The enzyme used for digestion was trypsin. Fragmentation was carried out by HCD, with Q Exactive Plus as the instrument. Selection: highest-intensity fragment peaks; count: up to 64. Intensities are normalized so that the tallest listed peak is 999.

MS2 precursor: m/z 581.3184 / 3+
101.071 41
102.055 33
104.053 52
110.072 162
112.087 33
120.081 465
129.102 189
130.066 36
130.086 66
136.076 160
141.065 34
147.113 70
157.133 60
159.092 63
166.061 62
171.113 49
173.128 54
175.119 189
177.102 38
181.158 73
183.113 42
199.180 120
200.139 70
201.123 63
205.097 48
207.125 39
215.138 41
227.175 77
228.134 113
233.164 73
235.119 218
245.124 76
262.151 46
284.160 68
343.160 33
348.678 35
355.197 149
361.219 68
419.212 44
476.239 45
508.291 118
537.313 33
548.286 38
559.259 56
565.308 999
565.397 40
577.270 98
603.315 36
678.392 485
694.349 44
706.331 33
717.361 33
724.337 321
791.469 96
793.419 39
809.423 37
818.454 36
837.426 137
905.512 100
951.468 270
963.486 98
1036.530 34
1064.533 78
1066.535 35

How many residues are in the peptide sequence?
Its length is 16 residues.

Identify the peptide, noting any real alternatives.
* PHPSSAFLNLIGFVSR [almost certain]

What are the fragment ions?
[(110.072, "imm(H)"), (112.087, "imm(R-NH3)"), (120.081, "imm(F)"), (171.113, "IG internal"), (175.119, "y1"), (177.102, "GF-CO internal"), (199.180, "LI-CO internal"), (200.139, "LN-CO internal"), (205.097, "GF internal"), (207.125, "a2"), (227.175, "LI internal"), (228.134, "LN internal"), (235.119, "b2"), (245.124, "y2-NH3"), (262.151, "y2"), (343.160, "PSSA internal"), (361.219, "y3"), (419.212, "b8²⁺"), (476.239, "b9²⁺"), (508.291, "y4"), (548.286, "y5-NH3"), (559.259, "b6-H2O"), (565.308, "y5"), (577.270, "b6"), (603.315, "PSSAFL internal"), (678.392, "y6"), (706.331, "b7-H2O"), (724.337, "b7"), (791.469, "y7"), (837.426, "b8"), (905.512, "y8"), (951.468, "b9"), (1064.533, "b10")]

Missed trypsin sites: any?
None present.